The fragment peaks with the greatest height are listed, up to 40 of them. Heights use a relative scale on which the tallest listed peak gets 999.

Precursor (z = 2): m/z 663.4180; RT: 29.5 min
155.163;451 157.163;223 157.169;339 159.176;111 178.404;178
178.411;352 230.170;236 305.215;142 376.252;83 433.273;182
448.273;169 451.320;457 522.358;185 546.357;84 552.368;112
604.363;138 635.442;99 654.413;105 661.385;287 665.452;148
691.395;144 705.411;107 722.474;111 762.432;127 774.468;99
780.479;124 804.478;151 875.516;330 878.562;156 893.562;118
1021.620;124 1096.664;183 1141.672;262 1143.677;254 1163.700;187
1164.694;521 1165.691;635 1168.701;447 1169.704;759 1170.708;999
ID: [TMTpro]-DIASAIK[TMTpro]
ID confidence: 60%
Not ruled out: none found
Assignments: cleaved tag at 305.22, y1 at 451.32, b3 at 604.36, y3 at 635.44, p-H2O^2 at 654.41, b4 at 691.40, y4 at 722.47, b5 at 762.43, b6 at 875.52

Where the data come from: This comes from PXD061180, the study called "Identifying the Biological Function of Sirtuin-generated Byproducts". Source species: Homo sapiens. Sample details: strain: HCT116; material: cell lysate; extract: soluble fraction after 48-58 °C heat gradient; multiplexed treatments: water control, O-acetyl-ADP-ribose, ADP-ribose, nicotinamide, NAD, AMP (1 mM each). Digestion was done with trypsin. Mass spectrometer: Orbitrap Fusion Lumos. Fragmentation method: HCD.